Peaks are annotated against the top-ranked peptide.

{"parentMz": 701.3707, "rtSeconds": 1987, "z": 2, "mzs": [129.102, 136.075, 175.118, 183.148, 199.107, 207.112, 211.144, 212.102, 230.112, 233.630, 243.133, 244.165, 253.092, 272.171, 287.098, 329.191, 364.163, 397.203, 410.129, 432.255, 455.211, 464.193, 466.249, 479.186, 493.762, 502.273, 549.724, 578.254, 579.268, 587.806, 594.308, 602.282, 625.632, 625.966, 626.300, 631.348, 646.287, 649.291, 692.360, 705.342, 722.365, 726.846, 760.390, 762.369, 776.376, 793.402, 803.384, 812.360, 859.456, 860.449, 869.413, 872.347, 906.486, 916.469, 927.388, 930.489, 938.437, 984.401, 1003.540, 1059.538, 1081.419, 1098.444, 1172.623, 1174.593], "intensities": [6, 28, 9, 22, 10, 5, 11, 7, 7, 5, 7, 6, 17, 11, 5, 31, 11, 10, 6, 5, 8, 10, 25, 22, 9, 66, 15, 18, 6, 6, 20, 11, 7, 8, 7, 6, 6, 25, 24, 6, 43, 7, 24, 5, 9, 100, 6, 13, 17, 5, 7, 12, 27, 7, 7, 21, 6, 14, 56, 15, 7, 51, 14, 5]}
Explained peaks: {"y1 +R": 175.118, "y4 +GSL": 432.255, "y6 +QA": 631.348, "y7 +E": 760.390, "y8 +V": 859.456, "y9 +A": 930.489, "y10 +E": 1059.538, "y11 +L": 1172.623, "b2 +QT": 230.112, "b2-H2O": 212.102, "b4-NH3": 455.211, "parent-H2O++": 692.360}
Rank 1: QTLEAVEQAGSLR (0.99)
Modifications: none; Formula: C58H100N18O22; Precursor error: +0.6 ppm; Matched intensity: 16%; Bonds covered: 8 of 12; Protein: TPR_MLP1_2 domain-containing protein (npp-21, Q5WRT9); Observed mass: 1400.727 Da

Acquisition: The sample originates from Caenorhabditis elegans. Recorded for this sample: material: embryos; treatment: heat stress (26 °C); extract: GFP-Trap immunoprecipitation. Cleaved with trypsin. The instrument in this experiment was Orbitrap Exploris 480; ions were fragmented by HCD.